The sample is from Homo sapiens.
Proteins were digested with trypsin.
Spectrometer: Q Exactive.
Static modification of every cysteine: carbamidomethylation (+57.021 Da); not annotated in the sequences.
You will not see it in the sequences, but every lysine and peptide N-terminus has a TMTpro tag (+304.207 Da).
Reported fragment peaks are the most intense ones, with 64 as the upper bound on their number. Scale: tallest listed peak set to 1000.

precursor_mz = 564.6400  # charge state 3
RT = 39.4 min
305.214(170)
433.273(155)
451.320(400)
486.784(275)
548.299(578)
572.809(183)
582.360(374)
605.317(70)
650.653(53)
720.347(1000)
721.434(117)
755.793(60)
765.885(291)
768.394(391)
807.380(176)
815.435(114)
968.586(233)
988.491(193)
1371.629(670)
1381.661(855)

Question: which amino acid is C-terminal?
Lysine [K].

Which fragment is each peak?
- y1, 451.32
- y2, 582.36
- y5^2, 486.78
- y7^2, 572.81
- b1, 433.27
- b2, 548.30
- b3, 605.32
- b4, 720.35
- b5, 807.38
- y3-17, 721.43
- whole tag, 305.21

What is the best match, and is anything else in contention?
QDGDSFRMK
Reliability: 0.99

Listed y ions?
y1, y2, y5 and y7.